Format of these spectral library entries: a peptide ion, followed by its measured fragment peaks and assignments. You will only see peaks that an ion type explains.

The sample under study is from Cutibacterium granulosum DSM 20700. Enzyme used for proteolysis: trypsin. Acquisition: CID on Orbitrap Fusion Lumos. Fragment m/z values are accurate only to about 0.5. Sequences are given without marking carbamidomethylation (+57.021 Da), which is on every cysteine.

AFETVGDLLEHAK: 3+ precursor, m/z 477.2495
    191.10 (26.5) a2
    219.05 (24.0) b2
    348.19 (3.7) b3
    421.24 (4.0) a4
    441.87 (7.5) y8++
    491.45 (4.0) y9++
    541.94 (18.9) y10++
    597.50 (17.5) y5
    598.39 (2.2) y5 M+1
    606.46 (100.0) y11++
    680.09 (8.4) y12++
Probability correct: 0.99

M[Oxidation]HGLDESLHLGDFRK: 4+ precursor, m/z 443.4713
    225.71 (100.0) y3++
    285.18 (21.0) b2
    303.39 (7.1) y2
    350.31 (9.7) b6++
    436.85 (25.4) y7++
    455.24 (16.0) b4
    493.63 (25.7) y8++
    536.87 (35.0) y9++
    570.27 (27.0) b5
    571.20 (8.2) b5 M+1
    622.44 (5.9) y5
    658.86 (6.2) y11++
    661.57 (72.2) b12++
    699.24 (9.9) b6
    786.32 (7.9) b7
Probability correct: 0.99

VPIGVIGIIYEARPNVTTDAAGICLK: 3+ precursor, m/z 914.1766
    339.29 (23.5) a4
    367.23 (34.0) b4
    420.25 (21.8) y3
    438.35 (18.3) a5
    579.42 (24.9) b6
    691.59 (23.2) b13++
    732.46 (46.4) y7
    749.45 (20.1) b8
    758.89 (20.5) y14++
    847.51 (21.1) y8
    862.59 (20.2) b9
    939.94 (15.3) y17++
    996.72 (63.1) y18++
    1053.40 (32.4) y19++
    1081.83 (100.0) y20++
    1138.31 (99.7) y21++
    1154.75 (27.9) b11
    1155.85 (18.3) b11 M+1
    1188.03 (20.3) y22++
    1216.47 (59.2) y23++
    1272.95 (29.1) y24++
    1321.70 (17.7) y25++
    1359.81 (17.6) y13
Probability correct: 0.99

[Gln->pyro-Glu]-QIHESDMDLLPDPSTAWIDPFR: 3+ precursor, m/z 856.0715
    419.31 (22.5) y3
    420.34 (2.1) y3 M+1
    534.30 (22.5) y4
    535.33 (3.8) y4 M+1
    583.35 (11.8) b10++
    595.55 (10.3) y10++
    647.47 (12.3) y5
    692.56 (2.6) y12-H2O++
    701.59 (100.0) y12++
    758.14 (15.7) y13++
    824.38 (2.8) b7
    833.45 (22.5) y6
    834.58 (9.0) y6 M+1
    904.50 (4.9) y7
    905.60 (2.5) y7 M+1
    939.43 (11.4) b8
    940.47 (2.4) b8 M+1
    960.70 (4.6) b17++
    1052.55 (44.7) b9
    1053.58 (15.4) b9 M+1
    1137.61 (2.1) a10
    1147.61 (2.3) b10-H2O
    1165.64 (97.6) b10
    1166.59 (44.8) b10 M+1
    1189.67 (5.1) y10
    1190.67 (1.8) y10 M+1
    1304.78 (2.0) y11
    1377.65 (4.4) b12
    1378.68 (3.4) b12 M+1
    1401.80 (22.9) y12
    1402.85 (12.6) y12 M+1
    1733.85 (1.7) b16
    1734.80 (1.5) b16 M+1
Probability correct: 0.99